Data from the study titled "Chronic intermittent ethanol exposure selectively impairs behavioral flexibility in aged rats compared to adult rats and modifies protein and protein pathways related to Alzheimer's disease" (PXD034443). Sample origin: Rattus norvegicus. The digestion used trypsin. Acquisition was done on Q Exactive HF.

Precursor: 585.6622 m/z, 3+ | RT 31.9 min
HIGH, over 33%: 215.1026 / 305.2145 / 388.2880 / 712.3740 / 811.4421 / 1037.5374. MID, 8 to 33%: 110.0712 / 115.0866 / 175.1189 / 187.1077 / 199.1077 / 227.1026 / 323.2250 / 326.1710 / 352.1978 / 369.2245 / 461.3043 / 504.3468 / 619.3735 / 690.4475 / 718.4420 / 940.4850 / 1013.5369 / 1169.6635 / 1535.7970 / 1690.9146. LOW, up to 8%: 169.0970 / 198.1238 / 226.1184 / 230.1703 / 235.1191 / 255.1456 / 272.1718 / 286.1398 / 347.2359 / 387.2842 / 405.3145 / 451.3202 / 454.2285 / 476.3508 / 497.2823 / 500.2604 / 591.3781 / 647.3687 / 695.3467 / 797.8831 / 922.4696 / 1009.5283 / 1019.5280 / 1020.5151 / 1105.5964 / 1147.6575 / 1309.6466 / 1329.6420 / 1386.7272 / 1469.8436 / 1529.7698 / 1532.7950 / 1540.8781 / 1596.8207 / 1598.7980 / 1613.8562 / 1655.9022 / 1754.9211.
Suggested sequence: VDAK(tmtpro)PEVQSQPPR, probability 0.99
Calculated monoisotopic mass: 1753.9647 Da; Precursor error: +0.0 ppm; Explained intensity: 65%; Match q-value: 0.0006; Species: Rattus norvegicus; Order not shown by the fragments: Q8-S9
Matched peaks:
| m/z | ion |
|---|---|
| 175.1189 | y1 |
| 187.1077 | a2 |
| 198.1238 | internal QP-28 |
| 199.1077 | internal PE-28 |
| 215.1026 | b2 |
| 226.1184 | internal QP |
| 227.1026 | internal PE |
| 255.1456 | y2-17 |
| 272.1718 | y2 |
| 286.1398 | b3 |
| 305.2145 | intact tag |
| 326.1710 | internal PEV |
| 352.1978 | y3-17 |
| 369.2245 | y3 |
| 454.2285 | internal PEVQ |
| 476.3508 | internal AK(tmtpro)-28 |
| 497.2823 | y4 |
| 504.3468 | internal AK(tmtpro) |
| 619.3735 | internal DAK(tmtpro) |
| 690.4475 | a4 |
| 695.3467 | y6-17 |
| 712.3740 | y6 |
| 718.4420 | b4 |
| 811.4421 | y7 |
| 922.4696 | y8-18 |
| 940.4850 | y8 |
| 1019.5280 | y9-18 |
| 1020.5151 | y9-17 |
| 1037.5374 | y9 |
| 1469.8436 | y10 |
| 1540.8781 | y11 |
| 1655.9022 | y12 |